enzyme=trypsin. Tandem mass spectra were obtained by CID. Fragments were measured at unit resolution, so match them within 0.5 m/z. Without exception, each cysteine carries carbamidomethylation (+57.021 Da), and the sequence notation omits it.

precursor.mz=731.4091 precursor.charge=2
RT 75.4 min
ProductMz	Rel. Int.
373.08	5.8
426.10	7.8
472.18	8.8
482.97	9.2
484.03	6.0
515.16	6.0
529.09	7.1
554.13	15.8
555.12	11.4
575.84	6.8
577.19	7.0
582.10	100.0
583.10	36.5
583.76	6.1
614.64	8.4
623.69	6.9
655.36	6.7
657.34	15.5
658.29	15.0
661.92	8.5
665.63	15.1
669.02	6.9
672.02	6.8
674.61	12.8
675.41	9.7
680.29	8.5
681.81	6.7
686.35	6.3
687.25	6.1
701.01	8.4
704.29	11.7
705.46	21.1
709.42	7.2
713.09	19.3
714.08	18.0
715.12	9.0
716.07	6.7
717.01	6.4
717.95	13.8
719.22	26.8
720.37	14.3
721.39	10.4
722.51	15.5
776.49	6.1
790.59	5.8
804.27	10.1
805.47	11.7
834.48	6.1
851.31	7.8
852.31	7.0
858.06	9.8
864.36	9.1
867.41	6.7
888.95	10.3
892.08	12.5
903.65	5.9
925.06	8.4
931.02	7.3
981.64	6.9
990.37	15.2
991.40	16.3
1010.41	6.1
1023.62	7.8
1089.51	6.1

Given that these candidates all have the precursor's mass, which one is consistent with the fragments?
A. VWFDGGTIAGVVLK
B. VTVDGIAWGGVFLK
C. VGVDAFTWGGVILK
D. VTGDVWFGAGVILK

Pick D, VTGDVWFGAGVILK.

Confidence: 0.99
Fragment ions: 472.18: b5 or y4, 582.10: y6-H2O, 583.10: y6-H2O M+1, 657.34: y7, 681.81: y13++, 722.51: precursor-H2O++, 804.27: y8, 805.47: b7, 990.37: b10 or y9